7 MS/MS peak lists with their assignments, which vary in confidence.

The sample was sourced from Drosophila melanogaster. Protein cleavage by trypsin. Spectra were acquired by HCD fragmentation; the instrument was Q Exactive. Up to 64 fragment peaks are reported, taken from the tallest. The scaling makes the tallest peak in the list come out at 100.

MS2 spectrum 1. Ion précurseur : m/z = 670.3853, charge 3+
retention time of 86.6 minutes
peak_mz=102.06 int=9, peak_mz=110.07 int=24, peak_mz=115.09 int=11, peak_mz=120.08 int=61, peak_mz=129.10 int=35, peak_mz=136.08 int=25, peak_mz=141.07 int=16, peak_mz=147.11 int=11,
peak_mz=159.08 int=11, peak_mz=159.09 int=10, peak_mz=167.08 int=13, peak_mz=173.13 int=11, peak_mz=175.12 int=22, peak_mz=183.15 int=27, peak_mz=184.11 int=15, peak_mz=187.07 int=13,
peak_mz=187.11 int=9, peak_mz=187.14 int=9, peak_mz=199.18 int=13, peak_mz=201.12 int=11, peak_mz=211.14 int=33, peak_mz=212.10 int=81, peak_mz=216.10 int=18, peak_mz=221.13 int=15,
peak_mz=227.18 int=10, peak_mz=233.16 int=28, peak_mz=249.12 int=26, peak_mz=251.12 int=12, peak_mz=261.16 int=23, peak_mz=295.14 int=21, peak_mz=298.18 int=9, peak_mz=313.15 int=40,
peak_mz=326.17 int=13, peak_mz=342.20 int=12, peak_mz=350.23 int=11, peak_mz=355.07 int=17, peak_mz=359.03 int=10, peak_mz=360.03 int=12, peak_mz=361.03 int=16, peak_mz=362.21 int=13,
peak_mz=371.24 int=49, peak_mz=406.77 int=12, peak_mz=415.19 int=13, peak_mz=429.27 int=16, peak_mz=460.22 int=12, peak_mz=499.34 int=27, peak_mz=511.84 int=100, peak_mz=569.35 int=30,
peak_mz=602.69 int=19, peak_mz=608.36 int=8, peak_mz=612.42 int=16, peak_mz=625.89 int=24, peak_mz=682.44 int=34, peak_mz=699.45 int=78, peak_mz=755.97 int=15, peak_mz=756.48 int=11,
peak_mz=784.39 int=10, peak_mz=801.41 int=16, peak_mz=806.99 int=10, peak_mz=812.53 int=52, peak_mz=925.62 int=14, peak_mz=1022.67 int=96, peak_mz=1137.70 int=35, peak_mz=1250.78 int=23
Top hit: ADPNTFLLDPLLSLKPVR (firm)
Observed mass: 2008.134 Da
Annotation: 175.12 = y1+ | 371.24 = y3+ | 499.34 = y4+ | 612.42 = y5+ | 699.45 = y6+ | 350.23 = y6++ | 812.53 = y7+ | 406.77 = y7++ | 925.62 = y8+ | 1022.67 = y9+ | 511.84 = y9++ | 1137.70 = y10+ | 569.35 = y10++ | 1250.78 = y11+ | 625.89 = y11++ | 682.44 = y12++ | 755.97 = y13++ | 608.36 = y16+++ | 187.07 = b2+ | 159.08 = a2+ | 173.13 = int(LS-CO) | 183.15 = int(PL-CO) | 184.11 = int(PN-CO) | 199.18 = int(LL-CO) | 201.12 = int(LS) | 211.14 = int(PL) | 212.10 = int(PN) | 216.10 = int(NT) | 221.13 = int(TF-CO) | 227.18 = int(LL) | 233.16 = int(FL-CO) | 249.12 = int(TF) | 261.16 = int(FL) | 295.14 = int(PNT-H2O) | 313.15 = int(PNT) | 326.17 = int(LDP) | 342.20 = int(LLD) | 362.21 = int(TFL) | 120.08 = imm F

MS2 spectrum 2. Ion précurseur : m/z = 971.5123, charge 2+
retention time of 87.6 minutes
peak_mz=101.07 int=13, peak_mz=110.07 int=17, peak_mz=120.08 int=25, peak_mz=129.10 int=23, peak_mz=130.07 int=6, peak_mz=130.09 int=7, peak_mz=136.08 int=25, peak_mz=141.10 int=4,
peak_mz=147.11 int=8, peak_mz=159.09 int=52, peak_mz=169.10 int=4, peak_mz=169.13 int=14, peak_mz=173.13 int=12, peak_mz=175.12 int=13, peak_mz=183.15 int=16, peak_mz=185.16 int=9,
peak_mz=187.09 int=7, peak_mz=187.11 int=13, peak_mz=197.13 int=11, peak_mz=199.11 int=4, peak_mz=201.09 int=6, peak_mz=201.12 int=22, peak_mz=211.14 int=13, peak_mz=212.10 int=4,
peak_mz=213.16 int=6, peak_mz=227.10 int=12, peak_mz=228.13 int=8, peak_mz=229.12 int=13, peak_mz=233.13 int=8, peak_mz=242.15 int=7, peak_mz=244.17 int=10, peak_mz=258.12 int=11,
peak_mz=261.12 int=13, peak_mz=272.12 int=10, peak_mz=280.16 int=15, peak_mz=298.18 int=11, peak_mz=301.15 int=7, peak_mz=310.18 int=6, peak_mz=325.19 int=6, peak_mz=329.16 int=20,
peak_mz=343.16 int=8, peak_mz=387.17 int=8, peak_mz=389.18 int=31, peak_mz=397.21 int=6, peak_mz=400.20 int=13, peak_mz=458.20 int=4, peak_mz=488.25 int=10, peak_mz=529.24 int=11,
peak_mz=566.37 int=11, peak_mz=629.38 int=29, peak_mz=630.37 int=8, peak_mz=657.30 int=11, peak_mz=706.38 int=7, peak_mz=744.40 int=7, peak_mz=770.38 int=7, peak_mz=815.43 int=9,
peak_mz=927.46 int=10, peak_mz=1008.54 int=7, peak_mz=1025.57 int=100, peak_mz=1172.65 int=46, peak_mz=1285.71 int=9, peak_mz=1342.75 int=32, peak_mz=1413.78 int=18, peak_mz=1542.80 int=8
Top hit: AAWAEAGLFPIADLNNLR (firm)
Observed mass: 1941.010 Da
Annotation: 175.12 = y1+ | 629.38 = y5+ | 744.40 = y6+ | 815.43 = y7+ | 1025.57 = y9+ | 1172.65 = y10+ | 1285.71 = y11+ | 1342.75 = y12+ | 1413.78 = y13+ | 329.16 = b3+ | 400.20 = b4+ | 529.24 = b5+ | 657.30 = b7+ | 770.38 = b8+ | 1008.54 = y9-NH3+ | 183.15 = int(PI-CO) | 201.09 = int(AE) | 201.12 = int(DL-CO) | 211.14 = int(PI) | 228.13 = int(LN) | 229.12 = int(DL) | 242.15 = int(AGL) | 258.12 = int(AW) | 272.12 = int(AEA) | 343.16 = int(DLN) | 387.17 = int(WAE) | 397.21 = int(PIAD) | 458.20 = int(AWAE) | 120.08 = imm F | 159.09 = imm W

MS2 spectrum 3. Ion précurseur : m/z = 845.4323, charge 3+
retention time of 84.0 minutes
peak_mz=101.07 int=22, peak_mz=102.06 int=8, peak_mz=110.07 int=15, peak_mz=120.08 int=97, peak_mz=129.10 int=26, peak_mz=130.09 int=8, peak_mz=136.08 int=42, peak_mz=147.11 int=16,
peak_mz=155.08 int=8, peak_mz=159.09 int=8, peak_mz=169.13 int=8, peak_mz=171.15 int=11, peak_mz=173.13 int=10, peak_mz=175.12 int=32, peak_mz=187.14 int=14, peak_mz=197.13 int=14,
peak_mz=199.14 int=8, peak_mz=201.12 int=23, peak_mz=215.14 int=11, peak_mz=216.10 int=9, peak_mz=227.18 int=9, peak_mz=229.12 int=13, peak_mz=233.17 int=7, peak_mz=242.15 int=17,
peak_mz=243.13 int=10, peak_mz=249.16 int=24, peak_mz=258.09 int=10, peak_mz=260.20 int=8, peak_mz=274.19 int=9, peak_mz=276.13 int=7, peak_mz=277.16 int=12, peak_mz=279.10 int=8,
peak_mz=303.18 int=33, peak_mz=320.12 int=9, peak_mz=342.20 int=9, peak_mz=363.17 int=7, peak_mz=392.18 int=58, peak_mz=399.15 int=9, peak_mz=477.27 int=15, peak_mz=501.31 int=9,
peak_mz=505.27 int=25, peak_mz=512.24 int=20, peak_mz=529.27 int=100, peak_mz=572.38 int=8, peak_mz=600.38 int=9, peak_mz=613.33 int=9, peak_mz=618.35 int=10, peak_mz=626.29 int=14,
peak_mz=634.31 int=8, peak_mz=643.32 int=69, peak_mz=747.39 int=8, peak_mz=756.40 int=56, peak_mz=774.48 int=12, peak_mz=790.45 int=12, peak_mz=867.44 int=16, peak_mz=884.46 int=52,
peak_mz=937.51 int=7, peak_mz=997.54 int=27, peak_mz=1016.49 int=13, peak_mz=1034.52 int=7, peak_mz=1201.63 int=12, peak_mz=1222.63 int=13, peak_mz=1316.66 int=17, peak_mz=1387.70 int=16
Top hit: LYDIIEGETIAN[Deamidated]GFLQLNPEQR (good)
Observed mass: 2533.275 Da
Annotation: 175.12 = y1+ | 303.18 = y2+ | 529.27 = y4+ | 643.32 = y5+ | 756.40 = y6+ | 884.46 = y7+ | 997.54 = y8+ | 1201.63 = y10+ | 1316.66 = y11+ | 1387.70 = y12+ | 277.16 = b2+ | 392.18 = b3+ | 505.27 = b4+ | 618.35 = b5+ | 747.39 = b6+ | 626.29 = y5-NH3+ | 867.44 = y7-NH3+ | 1016.49 = b9-H2O+ | 249.16 = a2+ | 477.27 = a4+ | 187.14 = int(TI-CO) | 197.13 = int(TI-H2O) | 201.12 = int(DI-CO) | 215.14 = int(TI) | 227.18 = int(II) | 229.12 = int(DI) | 242.15 = int(LQ) | 243.13 = int(IE) | 279.10 = int(YD) | 320.12 = int(N[Deamidated]GF) | 342.20 = int(DII) | 101.07 = imm Q | 102.06 = imm E | 120.08 = imm F | 136.08 = imm Y

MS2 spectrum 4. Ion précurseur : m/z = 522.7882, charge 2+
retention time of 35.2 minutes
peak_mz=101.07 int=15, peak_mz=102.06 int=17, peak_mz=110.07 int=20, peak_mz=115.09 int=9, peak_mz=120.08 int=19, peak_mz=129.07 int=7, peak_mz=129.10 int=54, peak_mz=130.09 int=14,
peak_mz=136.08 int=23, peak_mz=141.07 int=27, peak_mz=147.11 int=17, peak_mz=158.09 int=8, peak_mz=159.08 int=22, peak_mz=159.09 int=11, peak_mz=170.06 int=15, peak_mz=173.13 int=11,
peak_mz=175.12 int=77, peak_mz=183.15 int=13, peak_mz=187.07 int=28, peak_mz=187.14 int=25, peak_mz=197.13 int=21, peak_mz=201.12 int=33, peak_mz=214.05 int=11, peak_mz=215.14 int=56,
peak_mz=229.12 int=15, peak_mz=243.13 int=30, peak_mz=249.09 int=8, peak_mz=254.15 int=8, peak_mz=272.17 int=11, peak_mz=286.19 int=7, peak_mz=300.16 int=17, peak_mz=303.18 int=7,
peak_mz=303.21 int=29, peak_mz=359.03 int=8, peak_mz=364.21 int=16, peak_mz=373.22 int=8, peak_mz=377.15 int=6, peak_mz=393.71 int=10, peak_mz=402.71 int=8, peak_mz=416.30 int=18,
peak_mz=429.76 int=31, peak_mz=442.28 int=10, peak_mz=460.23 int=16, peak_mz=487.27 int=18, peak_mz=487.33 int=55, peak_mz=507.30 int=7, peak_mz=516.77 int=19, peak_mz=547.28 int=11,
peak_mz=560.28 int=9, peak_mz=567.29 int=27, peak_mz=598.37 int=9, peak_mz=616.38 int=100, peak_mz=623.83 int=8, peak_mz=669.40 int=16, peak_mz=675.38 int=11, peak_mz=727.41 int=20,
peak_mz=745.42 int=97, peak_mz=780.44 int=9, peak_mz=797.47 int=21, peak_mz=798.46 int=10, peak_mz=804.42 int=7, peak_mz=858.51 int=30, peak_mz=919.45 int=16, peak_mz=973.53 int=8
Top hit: ADLEEALKR (firm)
Observed mass: 1043.562 Da
Annotation: 175.12 = y1+ | 303.21 = y2+ | 416.30 = y3+ | 487.33 = y4+ | 616.38 = y5+ | 745.42 = y6+ | 373.22 = y6++ | 858.51 = y7+ | 429.76 = y7++ | 973.53 = y8+ | 487.27 = y8++ | 187.07 = b2+ | 300.16 = b3+ | 158.09 = y1-NH3+ | 286.19 = y2-NH3+ | 598.37 = y5-H2O+ | 727.41 = y6-H2O+ | 364.21 = y6-H2O++ | 159.08 = a2+ | 201.12 = int(DL-CO) | 215.14 = int(LE-CO) | 229.12 = int(DL) | 243.13 = int(LE) | 102.06 = imm E

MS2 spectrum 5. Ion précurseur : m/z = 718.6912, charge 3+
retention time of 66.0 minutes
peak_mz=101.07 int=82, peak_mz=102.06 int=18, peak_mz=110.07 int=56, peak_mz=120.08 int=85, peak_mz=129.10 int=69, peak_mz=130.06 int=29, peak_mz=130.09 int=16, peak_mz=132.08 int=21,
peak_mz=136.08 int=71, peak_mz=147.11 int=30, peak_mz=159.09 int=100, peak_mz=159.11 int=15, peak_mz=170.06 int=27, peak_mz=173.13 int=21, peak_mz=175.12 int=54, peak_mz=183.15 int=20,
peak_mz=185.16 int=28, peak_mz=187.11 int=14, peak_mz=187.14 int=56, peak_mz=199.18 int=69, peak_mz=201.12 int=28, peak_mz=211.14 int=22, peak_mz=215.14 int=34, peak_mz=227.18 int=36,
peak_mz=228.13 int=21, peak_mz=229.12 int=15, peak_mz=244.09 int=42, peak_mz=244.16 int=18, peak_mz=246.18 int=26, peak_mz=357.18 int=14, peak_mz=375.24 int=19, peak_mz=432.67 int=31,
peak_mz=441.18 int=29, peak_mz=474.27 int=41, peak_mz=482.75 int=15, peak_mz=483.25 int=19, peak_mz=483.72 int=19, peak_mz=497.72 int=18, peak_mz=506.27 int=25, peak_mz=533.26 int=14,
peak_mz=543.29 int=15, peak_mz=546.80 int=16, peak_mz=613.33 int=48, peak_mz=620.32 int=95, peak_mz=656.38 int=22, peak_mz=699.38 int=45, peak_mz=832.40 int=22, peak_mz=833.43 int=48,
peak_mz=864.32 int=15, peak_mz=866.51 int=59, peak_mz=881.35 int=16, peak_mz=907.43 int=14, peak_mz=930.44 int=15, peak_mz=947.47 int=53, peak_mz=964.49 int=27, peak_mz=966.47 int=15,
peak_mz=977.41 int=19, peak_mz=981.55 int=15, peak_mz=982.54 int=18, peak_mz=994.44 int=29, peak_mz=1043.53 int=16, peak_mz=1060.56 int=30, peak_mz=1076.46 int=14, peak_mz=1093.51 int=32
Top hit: WGQEQHDLVLNNVNMSLR as its M+1 isotope (firm)
Observed mass: 2153.052 Da (M+1 peak)
Annotation: 175.12 = y1+ | 375.24 = y3+ | 506.27 = y4+ | 620.32 = y5+ | 833.43 = y7+ | 947.47 = y8+ | 1060.56 = y9+ | 881.35 = b7+ | 441.18 = b7++ | 994.44 = b8+ | 497.72 = b8++ | 1093.51 = b9+ | 930.44 = y8-NH3+ | 1043.53 = y9-NH3+ | 432.67 = b7-NH3++ | 977.41 = b8-NH3+ | 101.07 = imm Q | 102.06 = imm E | 110.07 = imm H | 159.09 = imm W

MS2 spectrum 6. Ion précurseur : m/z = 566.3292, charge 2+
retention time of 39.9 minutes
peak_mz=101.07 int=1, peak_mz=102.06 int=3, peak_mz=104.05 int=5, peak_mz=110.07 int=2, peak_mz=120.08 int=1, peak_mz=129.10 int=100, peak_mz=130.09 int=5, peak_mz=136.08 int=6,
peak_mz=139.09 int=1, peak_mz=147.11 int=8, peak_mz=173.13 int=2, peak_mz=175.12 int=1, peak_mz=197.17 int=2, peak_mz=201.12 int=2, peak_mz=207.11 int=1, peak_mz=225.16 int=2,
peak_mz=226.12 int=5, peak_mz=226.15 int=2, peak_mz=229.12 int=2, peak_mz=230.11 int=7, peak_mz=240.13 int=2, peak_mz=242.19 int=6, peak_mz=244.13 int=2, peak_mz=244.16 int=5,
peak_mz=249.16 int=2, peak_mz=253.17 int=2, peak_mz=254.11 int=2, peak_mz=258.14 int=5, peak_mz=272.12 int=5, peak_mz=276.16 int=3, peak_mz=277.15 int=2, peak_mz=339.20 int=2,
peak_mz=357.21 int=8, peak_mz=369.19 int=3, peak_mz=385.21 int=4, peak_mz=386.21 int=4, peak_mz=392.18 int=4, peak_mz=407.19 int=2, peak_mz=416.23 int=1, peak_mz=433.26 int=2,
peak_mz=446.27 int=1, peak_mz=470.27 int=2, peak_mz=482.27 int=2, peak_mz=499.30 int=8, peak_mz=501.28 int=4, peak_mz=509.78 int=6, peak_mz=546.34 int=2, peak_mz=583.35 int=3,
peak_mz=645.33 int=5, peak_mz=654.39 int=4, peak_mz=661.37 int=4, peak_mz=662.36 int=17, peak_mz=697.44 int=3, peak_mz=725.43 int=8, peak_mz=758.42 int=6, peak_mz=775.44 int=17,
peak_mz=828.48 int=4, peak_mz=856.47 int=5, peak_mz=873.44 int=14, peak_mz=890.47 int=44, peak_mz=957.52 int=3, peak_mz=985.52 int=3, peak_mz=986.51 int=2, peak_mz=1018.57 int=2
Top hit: LKDLYIRPN (firm)
Observed mass: 1130.644 Da
Annotation: 230.11 = y2+ | 386.21 = y3+ | 499.30 = y4+ | 662.36 = y5+ | 775.44 = y6+ | 890.47 = y7+ | 1018.57 = y8+ | 509.78 = y8++ | 242.19 = b2+ | 357.21 = b3+ | 369.19 = y3-NH3+ | 482.27 = y4-NH3+ | 645.33 = y5-NH3+ | 758.42 = y6-NH3+ | 873.44 = y7-NH3+ | 501.28 = y8-NH3++ | 225.16 = b2-NH3+ | 339.20 = b3-H2O+ | 201.12 = int(DL-CO) | 229.12 = int(DL) | 244.13 = int(KD) | 249.16 = int(LY-CO) | 277.15 = int(LY) | 392.18 = int(DLY) | 433.26 = int(YIR) | 546.34 = int(LYIR) | 136.08 = imm Y

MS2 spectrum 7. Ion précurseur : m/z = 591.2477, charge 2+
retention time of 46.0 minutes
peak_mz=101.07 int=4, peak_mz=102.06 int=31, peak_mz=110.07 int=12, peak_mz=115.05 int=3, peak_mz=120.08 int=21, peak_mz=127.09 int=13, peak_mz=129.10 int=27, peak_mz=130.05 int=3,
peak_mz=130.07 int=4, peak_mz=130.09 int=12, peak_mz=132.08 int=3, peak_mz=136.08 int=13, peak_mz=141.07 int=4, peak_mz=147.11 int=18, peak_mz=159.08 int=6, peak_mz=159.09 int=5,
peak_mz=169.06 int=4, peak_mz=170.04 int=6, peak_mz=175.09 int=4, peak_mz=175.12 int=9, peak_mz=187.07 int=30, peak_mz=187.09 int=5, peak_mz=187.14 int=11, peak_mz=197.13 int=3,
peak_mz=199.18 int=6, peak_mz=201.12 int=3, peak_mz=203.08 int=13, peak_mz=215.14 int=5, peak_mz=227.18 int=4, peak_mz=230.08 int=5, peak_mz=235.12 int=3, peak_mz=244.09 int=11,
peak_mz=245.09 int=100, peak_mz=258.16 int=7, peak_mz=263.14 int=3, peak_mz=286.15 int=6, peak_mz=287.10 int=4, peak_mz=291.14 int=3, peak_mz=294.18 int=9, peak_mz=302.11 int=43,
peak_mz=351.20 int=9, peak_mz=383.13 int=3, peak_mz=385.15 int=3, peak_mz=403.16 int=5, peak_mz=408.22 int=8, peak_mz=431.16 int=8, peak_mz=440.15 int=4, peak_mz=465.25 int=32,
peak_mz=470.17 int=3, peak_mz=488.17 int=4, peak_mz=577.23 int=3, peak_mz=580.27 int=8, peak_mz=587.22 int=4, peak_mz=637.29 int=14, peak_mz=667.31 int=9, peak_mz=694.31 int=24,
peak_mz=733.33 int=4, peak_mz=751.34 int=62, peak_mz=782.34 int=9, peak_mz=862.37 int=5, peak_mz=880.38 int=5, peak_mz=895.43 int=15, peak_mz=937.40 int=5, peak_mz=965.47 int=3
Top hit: FN[Ammonia-loss]GEGGGDGGGFK (fair)
Observed mass: 1180.481 Da
Annotation: 147.11 = y1+ | 294.18 = y2+ | 351.20 = y3+ | 408.22 = y4+ | 465.25 = y5+ | 580.27 = y6+ | 637.29 = y7+ | 694.31 = y8+ | 751.34 = y9+ | 880.38 = y10+ | 937.40 = y11+ | 245.09 = b2+ | 302.11 = b3+ | 431.16 = b4+ | 488.17 = b5+ | 129.10 = y1-H2O+ | 130.09 = y1-NH3+ | 733.33 = y9-H2O+ | 862.37 = y10-H2O+ | 470.17 = b5-H2O+ | 403.16 = a4+ | 115.05 = int(GG) | 159.08 = int(GE-CO) | 169.06 = int(GE-H2O) | 187.07 = int(GE) | 230.08 = int(GGD) | 244.09 = int(GEG) | 287.10 = int(GGGD) | 102.06 = imm E | 120.08 = imm F